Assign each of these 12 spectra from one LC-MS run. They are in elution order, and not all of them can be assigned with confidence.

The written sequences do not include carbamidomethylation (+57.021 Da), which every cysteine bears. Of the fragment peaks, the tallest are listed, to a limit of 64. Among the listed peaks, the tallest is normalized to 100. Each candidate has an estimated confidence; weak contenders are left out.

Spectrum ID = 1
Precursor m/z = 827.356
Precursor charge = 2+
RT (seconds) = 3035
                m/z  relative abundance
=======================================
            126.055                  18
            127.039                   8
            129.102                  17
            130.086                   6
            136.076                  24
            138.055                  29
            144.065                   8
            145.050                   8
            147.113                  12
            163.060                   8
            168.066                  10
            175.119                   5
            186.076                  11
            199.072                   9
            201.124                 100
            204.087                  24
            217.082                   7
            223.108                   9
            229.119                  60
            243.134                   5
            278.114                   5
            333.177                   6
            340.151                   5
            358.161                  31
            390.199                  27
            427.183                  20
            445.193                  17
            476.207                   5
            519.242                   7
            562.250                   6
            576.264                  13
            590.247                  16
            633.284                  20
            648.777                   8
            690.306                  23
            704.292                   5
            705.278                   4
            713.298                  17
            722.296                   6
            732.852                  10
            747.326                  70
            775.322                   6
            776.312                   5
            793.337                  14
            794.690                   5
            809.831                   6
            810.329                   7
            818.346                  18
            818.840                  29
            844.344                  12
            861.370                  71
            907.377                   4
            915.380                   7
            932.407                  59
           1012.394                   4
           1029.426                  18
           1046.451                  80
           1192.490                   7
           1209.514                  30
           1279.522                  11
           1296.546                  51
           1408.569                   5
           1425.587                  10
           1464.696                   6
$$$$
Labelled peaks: 129.102 -> y1-H2O, 130.086 -> y1-NH3, 136.076 -> imm(Y), 147.113 -> y1, 199.072 -> int ES-H2O, 201.124 -> a2, 217.082 -> int ES, 229.119 -> b2, 243.134 -> int LE, 278.114 -> int YN, 333.177 -> y3, 340.151 -> b3-H2O, 358.161 -> b3, 390.199 -> y4, 427.183 -> b4-H2O, 445.193 -> b4, 519.242 -> y5, 576.264 -> y6, 590.247 -> b5-H2O, 633.284 -> y7, 648.777 -> y14++, 690.306 -> y8, 704.292 -> b6-H2O, 705.278 -> b6-NH3, 713.298 -> y15++, 722.296 -> b6, 747.326 -> y9, 775.322 -> b7-H2O, 776.312 -> b7-NH3, 793.337 -> b7, 818.346 -> precursor-H2O++, 818.840 -> precursor-NH3++, 844.344 -> y10-NH3, 861.370 -> y10, 907.377 -> b8, 915.380 -> y11-NH3, 932.407 -> y11, 1029.426 -> y12-NH3, 1046.451 -> y12, 1192.490 -> y13-NH3, 1209.514 -> y13, 1279.522 -> y14-NH3, 1296.546 -> y14, 1408.569 -> y15-NH3, 1425.587 -> y15
Plausible peptides:
1) DLESYNANGGGGEGGEK (99%)

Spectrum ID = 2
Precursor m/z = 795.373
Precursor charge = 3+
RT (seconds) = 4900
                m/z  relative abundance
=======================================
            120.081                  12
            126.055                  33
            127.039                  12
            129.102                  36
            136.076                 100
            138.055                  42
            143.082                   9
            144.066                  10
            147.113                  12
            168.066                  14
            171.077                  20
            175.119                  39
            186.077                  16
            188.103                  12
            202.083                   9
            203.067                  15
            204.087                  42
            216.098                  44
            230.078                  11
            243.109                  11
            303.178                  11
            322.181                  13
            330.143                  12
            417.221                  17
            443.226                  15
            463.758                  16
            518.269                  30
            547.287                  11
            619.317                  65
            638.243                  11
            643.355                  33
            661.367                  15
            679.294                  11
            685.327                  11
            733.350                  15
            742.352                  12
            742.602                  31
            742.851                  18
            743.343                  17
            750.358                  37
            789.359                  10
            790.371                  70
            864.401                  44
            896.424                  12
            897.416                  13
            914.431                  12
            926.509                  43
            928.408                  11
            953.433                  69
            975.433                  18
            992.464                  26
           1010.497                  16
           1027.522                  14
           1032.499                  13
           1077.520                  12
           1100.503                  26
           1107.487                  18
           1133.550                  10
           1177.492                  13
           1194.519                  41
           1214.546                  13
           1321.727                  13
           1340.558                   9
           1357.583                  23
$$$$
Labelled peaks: 136.076 -> imm(Y), 175.119 -> y1, 188.103 -> a2, 203.067 -> int SD, 216.098 -> b2, 243.109 -> int NQ, 303.178 -> y2, 330.143 -> b3, 417.221 -> y3, 443.226 -> b4, 518.269 -> y4, 619.317 -> y5, 679.294 -> y11++, 685.327 -> b6, 750.358 -> y6, 789.359 -> precursor-H2O+++, 864.401 -> y7, 896.424 -> b8-H2O, 897.416 -> b8-NH3, 914.431 -> b8, 975.433 -> y8-NH3, 992.464 -> y8, 1010.497 -> b9-NH3, 1027.522 -> b9, 1107.487 -> y9, 1177.492 -> y10-NH3, 1194.519 -> y10, 1340.558 -> y11-NH3, 1357.583 -> y11
Plausible peptides:
1) NTNINQQTLYSDQNMTTNQR (99%)

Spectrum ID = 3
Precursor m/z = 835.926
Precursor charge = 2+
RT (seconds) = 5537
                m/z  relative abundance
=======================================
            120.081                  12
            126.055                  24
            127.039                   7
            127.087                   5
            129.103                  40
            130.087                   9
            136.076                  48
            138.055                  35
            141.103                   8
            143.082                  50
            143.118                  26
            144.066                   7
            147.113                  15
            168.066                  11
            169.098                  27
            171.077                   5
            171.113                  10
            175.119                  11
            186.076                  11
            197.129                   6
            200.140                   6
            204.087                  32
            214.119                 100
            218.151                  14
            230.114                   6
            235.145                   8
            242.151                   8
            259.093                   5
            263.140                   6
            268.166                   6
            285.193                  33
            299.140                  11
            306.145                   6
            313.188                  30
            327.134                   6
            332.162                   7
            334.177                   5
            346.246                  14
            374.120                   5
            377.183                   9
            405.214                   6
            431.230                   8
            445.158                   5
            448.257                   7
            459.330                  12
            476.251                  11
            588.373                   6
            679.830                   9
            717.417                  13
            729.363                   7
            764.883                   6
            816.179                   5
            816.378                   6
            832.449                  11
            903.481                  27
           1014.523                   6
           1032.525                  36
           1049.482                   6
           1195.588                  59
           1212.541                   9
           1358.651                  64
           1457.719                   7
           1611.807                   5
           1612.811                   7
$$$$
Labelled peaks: 129.103 -> y1-H2O, 130.087 -> y1-NH3, 136.076 -> imm(Y), 143.082 -> b2, 143.118 -> int AV-CO, 147.113 -> y1, 171.113 -> int AV, 200.140 -> y2-H2O, 214.119 -> b3, 218.151 -> y2, 235.145 -> int VY-CO, 242.151 -> int AAV, 259.093 -> int EE, 263.140 -> int VY, 285.193 -> a4, 299.140 -> int YY-CO, 313.188 -> b4, 327.134 -> int YY, 334.177 -> int AVY, 346.246 -> y3, 374.120 -> int DEE, 405.214 -> int AAVY, 445.158 -> int EADE, 448.257 -> a5, 459.330 -> y4, 476.251 -> b5, 588.373 -> y5, 679.830 -> y11++, 717.417 -> y6, 729.363 -> y12++, 764.883 -> y13++, 832.449 -> y7, 903.481 -> y8, 1032.525 -> y9, 1195.588 -> y10, 1358.651 -> y11, 1457.719 -> y12
Plausible peptides:
1) AAAVYYEADEELKAK (99%)

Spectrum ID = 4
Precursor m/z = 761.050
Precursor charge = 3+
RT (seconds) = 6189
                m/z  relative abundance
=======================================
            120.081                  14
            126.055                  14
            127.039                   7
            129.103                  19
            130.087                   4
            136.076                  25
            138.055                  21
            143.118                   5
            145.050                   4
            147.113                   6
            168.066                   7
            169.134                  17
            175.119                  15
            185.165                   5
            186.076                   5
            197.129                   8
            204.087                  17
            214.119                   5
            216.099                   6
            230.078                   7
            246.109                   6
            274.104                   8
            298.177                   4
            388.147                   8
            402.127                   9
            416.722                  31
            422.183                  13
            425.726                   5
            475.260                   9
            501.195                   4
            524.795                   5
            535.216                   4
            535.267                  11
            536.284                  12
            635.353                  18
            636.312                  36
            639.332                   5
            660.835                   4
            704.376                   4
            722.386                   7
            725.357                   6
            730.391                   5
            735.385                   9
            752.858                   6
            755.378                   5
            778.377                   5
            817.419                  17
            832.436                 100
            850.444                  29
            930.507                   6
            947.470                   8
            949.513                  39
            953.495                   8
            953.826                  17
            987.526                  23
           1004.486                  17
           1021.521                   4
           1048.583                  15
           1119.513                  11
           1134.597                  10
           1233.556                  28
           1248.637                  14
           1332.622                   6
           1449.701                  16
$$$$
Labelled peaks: 169.134 -> int PV-CO, 175.119 -> y1, 185.165 -> a2, 197.129 -> int PV, 214.119 -> int VN, 216.099 -> int SQ, 230.078 -> int ND, 298.177 -> int PVT, 402.127 -> int NDGD, 416.722 -> y7++, 422.183 -> y3, 425.726 -> b8++, 475.260 -> b9++, 524.795 -> b10++, 535.267 -> y4, 536.284 -> b5, 635.353 -> b6, 636.312 -> y5, 639.332 -> b12++, 704.376 -> b7-H2O, 722.386 -> b7, 725.357 -> b14++, 735.385 -> y6, 755.378 -> precursor-NH3+++, 832.436 -> y7, 850.444 -> b8, 947.470 -> y8, 949.513 -> b9, 1004.486 -> y9, 1048.583 -> b10, 1119.513 -> y10, 1233.556 -> y11, 1332.622 -> y12, 1449.701 -> b14
Plausible peptides:
1) IVDHAVSQVVNDGDPVTLSCR (99%)

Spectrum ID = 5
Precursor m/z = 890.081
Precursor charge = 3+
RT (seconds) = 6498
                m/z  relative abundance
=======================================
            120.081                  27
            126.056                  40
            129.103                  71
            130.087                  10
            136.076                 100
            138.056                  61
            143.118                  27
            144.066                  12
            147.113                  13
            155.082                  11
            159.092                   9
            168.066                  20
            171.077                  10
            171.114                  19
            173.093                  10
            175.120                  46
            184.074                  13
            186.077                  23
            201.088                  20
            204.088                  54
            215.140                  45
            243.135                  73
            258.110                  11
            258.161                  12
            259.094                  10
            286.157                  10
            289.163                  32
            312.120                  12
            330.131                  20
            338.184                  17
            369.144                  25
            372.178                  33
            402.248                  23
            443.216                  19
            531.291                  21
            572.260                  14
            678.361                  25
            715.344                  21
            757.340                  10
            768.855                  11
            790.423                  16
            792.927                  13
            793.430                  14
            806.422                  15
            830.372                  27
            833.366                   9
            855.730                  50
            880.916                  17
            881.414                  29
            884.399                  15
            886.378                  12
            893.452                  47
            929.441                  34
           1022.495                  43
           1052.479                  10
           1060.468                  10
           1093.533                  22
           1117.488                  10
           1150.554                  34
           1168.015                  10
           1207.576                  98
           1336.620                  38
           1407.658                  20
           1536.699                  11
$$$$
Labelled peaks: 120.081 -> imm(F), 136.076 -> imm(Y), 143.118 -> a2, 171.114 -> b2, 175.120 -> y1, 338.184 -> y2, 715.344 -> y5, 830.372 -> y6, 833.366 -> y21+++, 884.399 -> precursor-NH3+++, 929.441 -> y7, 1060.468 -> y18++, 1117.488 -> y19++, 1168.015 -> y20++
Plausible peptides:
1) VAYTNGTDHSSTDDFKVDTFEYR (90%)
Further peaks fit a co-eluting peptide: LEEAEGGAESQFEINR, 2+, precursor 889.92. Ions: 243.135 -> b2, 289.163 -> y2, 372.178 -> b3, 402.248 -> y3, 443.216 -> b4, 531.291 -> y4, 572.260 -> b5, 678.361 -> y5, 757.340 -> b8, 806.422 -> y6, 886.378 -> b9, 893.452 -> y7, 1022.495 -> y8, 1093.533 -> y9, 1150.554 -> y10, 1207.576 -> y11, 1336.620 -> y12, 1407.658 -> y13, 1536.699 -> y14

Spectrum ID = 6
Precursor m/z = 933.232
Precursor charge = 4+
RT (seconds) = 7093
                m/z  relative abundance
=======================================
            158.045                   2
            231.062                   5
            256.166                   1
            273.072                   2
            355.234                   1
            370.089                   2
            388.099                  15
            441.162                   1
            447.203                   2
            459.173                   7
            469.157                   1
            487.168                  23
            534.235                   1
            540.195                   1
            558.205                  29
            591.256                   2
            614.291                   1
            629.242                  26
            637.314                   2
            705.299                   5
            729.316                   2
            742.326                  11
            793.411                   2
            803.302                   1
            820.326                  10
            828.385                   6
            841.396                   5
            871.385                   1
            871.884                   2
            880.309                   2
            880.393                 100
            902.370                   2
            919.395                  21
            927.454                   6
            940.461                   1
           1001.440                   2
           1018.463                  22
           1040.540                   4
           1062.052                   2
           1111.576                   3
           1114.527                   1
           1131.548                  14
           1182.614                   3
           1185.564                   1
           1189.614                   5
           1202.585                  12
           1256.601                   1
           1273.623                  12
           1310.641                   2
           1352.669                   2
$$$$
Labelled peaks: 793.411 -> y23+++, 1062.052 -> y20++, 1189.614 -> y23++, 1310.641 -> y12, 1352.669 -> b13
Plausible peptides:
1) AENEKPTADPSLVPASPISPIAPHPPPPSYSPSEPR (60%)

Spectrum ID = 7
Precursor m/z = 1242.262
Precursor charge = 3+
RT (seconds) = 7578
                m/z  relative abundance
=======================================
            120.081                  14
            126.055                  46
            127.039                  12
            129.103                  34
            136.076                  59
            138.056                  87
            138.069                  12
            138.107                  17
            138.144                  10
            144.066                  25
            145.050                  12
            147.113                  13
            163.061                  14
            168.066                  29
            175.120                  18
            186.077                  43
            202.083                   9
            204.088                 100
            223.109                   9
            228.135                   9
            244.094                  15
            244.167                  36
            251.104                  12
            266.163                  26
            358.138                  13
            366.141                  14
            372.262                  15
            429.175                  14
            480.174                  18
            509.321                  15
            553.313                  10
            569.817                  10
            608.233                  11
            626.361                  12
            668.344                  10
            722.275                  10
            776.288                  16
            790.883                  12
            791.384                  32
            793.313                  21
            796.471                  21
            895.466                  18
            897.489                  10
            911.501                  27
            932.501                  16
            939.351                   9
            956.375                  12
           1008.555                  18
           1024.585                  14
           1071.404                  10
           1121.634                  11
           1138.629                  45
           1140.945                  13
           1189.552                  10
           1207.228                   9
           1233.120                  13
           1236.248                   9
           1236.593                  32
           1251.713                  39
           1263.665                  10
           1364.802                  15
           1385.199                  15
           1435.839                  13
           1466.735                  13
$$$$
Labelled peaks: 129.103 -> y1-H2O, 136.076 -> imm(Y), 147.113 -> y1, 202.083 -> int SN, 223.109 -> a2, 228.135 -> int IN, 244.094 -> int DQ, 244.167 -> y2, 251.104 -> b2, 266.163 -> int HK, 358.138 -> int NDQ, 372.262 -> y3, 429.175 -> int DQNA, 480.174 -> b4, 509.321 -> y4, 569.817 -> y10++, 608.233 -> b5, 626.361 -> y11++, 722.275 -> b6, 776.288 -> b7-NH3, 793.313 -> b7, 796.471 -> y7, 911.501 -> y8, 932.501 -> y17++, 939.351 -> b8-NH3, 956.375 -> b8, 1024.585 -> y9, 1071.404 -> b9, 1138.629 -> y10, 1236.248 -> precursor-H2O+++, 1236.593 -> precursor-NH3+++, 1251.713 -> y11, 1263.665 -> y23++, 1364.802 -> y12, 1385.199 -> y25++, 1435.839 -> y13, 1466.735 -> y26++
Plausible peptides:
1) YSNDQNAYDQYNSNALANNEAIINIDTSVHKPK (99%)

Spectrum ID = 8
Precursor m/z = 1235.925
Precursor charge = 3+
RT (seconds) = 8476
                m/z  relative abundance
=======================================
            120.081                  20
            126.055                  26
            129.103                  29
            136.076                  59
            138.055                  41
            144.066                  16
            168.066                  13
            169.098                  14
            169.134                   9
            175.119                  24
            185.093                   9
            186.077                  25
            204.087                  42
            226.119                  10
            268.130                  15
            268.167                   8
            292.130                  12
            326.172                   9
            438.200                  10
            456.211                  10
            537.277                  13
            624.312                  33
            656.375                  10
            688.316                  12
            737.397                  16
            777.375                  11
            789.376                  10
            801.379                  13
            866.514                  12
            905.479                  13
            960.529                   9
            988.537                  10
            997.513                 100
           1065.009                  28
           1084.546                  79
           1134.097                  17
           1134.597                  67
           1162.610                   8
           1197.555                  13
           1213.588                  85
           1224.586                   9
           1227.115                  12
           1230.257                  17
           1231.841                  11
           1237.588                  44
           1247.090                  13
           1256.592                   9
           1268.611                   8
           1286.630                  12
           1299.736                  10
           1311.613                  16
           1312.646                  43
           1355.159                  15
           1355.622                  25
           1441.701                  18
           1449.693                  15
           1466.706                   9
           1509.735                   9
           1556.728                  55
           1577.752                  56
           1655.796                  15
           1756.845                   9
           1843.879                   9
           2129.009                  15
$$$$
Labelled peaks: 120.081 -> imm(F), 136.076 -> imm(Y), 175.119 -> y1, 185.093 -> int PS, 226.119 -> int QP, 292.130 -> int YQ, 537.277 -> y4, 624.312 -> y5, 737.397 -> y6, 789.376 -> b14++, 801.379 -> b7, 1065.009 -> y19++, 1084.546 -> y9, 1197.555 -> b22++, 1213.588 -> y10, 1230.257 -> precursor-NH3+++, 1247.090 -> b23++, 1268.611 -> b12-H2O, 1286.630 -> b12, 1311.613 -> b24++, 1312.646 -> y11, 1441.701 -> y12, 1449.693 -> b13, 1556.728 -> y13, 1577.752 -> b14, 1655.796 -> y14, 1756.845 -> y15, 1843.879 -> y16, 2129.009 -> y19
Plausible peptides:
1) FSSSTYKPVTSTYQPSTSTVDEVESPYLSNFTR (99%)

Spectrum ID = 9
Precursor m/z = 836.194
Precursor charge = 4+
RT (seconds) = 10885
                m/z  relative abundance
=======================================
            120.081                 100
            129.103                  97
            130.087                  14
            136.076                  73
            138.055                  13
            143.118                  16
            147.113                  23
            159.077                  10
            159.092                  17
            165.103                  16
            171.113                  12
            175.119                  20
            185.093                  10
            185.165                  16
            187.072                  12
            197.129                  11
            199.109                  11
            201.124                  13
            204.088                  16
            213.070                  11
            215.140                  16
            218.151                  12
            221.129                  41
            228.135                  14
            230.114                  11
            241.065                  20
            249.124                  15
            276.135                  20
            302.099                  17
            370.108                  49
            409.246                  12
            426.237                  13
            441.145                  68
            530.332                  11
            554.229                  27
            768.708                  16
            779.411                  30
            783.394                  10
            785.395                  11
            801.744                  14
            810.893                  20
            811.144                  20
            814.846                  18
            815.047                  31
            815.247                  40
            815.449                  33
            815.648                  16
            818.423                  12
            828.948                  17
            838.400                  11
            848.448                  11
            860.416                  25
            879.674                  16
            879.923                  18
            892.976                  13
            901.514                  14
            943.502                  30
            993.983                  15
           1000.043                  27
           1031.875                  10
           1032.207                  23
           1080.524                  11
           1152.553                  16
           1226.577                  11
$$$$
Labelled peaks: 120.081 -> imm(F), 129.103 -> y1-H2O, 130.087 -> y1-NH3, 147.113 -> y1, 201.124 -> y2-NH3, 218.151 -> y2, 221.129 -> a2, 249.124 -> b2, 302.099 -> int EGD, 426.237 -> int PTIN, 530.332 -> y6, 779.411 -> y16++, 828.948 -> y17++, 892.976 -> y18++, 943.502 -> y19++, 1000.043 -> y20++, 1031.875 -> y30+++, 1032.207 -> y30+++ 13C, 1226.577 -> b11-H2O
Plausible peptides:
1) TFPTINPQDETVITQVAEGDKADIDLAVAAAK (90%)

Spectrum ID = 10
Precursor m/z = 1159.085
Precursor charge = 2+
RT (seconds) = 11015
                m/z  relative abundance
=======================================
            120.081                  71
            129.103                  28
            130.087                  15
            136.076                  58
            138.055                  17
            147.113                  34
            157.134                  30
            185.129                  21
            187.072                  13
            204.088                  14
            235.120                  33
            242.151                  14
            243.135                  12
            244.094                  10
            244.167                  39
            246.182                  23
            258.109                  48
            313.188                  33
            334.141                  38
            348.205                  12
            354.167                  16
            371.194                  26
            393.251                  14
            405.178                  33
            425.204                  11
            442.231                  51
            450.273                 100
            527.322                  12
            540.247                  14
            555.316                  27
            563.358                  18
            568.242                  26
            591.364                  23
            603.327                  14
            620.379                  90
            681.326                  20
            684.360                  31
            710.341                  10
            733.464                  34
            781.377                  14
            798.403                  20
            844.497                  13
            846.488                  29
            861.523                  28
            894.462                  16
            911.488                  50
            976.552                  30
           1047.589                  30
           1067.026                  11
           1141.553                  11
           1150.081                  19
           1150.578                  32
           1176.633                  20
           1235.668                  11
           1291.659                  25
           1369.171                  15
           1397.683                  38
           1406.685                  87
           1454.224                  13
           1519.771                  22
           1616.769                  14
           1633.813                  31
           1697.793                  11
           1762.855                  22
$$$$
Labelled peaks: 120.081 -> imm(F), 129.103 -> y1-H2O, 130.087 -> y1-NH3, 147.113 -> y1, 157.134 -> a2, 185.129 -> b2, 187.072 -> int AD, 242.151 -> int LQ, 243.135 -> int EL, 244.094 -> int EN, 246.182 -> y2, 258.109 -> int QE, 313.188 -> b3, 371.194 -> int LQE, 393.251 -> y3, 425.204 -> b4-NH3, 442.231 -> b4, 450.273 -> y4, 527.322 -> a5, 555.316 -> b5, 563.358 -> y5, 620.379 -> y6, 684.360 -> b6, 733.464 -> y7, 781.377 -> b7-NH3, 798.403 -> b7, 844.497 -> y8-NH3, 861.523 -> y8, 894.462 -> b8-NH3, 911.488 -> b8, 976.552 -> y9, 1047.589 -> y10, 1067.026 -> y19++, 1150.081 -> precursor-H2O++, 1150.578 -> precursor-NH3++, 1176.633 -> y11, 1291.659 -> y12, 1406.685 -> y13, 1519.771 -> y14, 1633.813 -> y15, 1697.793 -> b15, 1762.855 -> y16
Plausible peptides:
1) ALQELENIDDEADQLGIGFVK (99%)

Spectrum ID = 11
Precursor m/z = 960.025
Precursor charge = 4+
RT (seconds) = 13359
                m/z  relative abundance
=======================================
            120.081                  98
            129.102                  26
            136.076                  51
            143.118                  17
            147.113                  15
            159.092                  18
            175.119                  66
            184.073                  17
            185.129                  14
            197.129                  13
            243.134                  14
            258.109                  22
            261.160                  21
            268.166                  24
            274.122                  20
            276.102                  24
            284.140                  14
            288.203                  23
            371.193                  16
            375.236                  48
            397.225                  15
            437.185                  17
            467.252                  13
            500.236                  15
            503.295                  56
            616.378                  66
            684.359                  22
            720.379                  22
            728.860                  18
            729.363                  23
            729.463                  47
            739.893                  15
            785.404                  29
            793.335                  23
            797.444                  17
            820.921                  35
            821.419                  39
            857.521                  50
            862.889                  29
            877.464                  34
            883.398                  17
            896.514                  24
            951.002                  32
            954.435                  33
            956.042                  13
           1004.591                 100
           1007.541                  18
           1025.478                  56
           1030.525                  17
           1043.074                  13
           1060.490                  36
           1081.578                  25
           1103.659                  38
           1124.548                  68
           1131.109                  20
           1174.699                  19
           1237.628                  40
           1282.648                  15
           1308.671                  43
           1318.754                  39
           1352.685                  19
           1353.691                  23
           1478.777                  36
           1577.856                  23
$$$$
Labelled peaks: 120.081 -> imm(F), 136.076 -> imm(Y), 159.092 -> imm(W), 175.119 -> y1, 185.129 -> int LA, 197.129 -> int PV, 261.160 -> int LF, 268.166 -> int PVA, 284.140 -> int PW, 288.203 -> y2, 375.236 -> y3, 397.225 -> int PWL, 437.185 -> b7-NH3++, 503.295 -> y4, 616.378 -> y5, 728.860 -> b12++, 729.363 -> b12++ 13C, 729.463 -> y6, 739.893 -> y13++, 785.404 -> b13++, 793.335 -> b6, 820.921 -> b14++, 821.419 -> b14++ 13C, 857.521 -> y7, 877.464 -> b15++, 951.002 -> b16++, 1004.591 -> y8, 1007.541 -> b17++, 1060.490 -> b9, 1103.659 -> y9, 1174.699 -> y10, 1318.754 -> y12, 1478.777 -> y13, 1577.856 -> y14
Plausible peptides:
1) EKEDQYPVAPWLLALFIFVVCGSAVFQIIQSIR (98%)

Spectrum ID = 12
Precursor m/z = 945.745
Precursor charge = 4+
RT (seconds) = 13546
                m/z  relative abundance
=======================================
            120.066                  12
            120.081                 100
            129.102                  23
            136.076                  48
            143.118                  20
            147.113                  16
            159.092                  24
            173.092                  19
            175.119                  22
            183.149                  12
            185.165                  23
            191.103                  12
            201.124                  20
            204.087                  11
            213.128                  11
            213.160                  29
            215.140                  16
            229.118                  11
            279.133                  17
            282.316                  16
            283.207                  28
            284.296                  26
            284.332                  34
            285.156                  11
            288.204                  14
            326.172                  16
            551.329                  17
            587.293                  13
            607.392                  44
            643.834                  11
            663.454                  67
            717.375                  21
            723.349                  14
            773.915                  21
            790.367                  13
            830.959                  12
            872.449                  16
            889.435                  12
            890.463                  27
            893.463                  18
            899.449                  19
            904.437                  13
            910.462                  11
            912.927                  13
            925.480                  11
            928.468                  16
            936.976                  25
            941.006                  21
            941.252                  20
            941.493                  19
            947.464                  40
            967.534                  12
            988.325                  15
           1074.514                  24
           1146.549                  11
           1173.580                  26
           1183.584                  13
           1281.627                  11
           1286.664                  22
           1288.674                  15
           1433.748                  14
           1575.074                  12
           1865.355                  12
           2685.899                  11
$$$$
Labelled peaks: 120.066 -> y1, 120.081 -> imm(F), 173.092 -> y2-H2O, 191.103 -> y2, 285.156 -> int VNA, 326.172 -> int PID, 790.367 -> b7, 872.449 -> y9-H2O, 889.435 -> b8, 890.463 -> y9, 941.493 -> precursor-NH3++++, 1074.514 -> b10, 1173.580 -> b11, 1286.664 -> b12
Plausible peptides:
1) FGEVEEVVNAVIFLLCDSASLISGVQLPIDGGFLAT (90%)

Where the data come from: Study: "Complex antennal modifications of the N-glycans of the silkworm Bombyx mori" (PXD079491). organism=Bombyx mori. Silkworm proteins, HILIC-enriched and trypsin-digested in solution (or gel bands in-gel digested), run on an Ultimate 3000 nano-HPLC with PepMap precolumn and a Q Exactive HF by LC-MS/MS. Recorded for this sample: extract: HILIC glycopeptide enrichment, trypsin in-solution digest. The protein sample was treated with trypsin for digestion. Instrument = Q Exactive HF; fragmentation = HCD.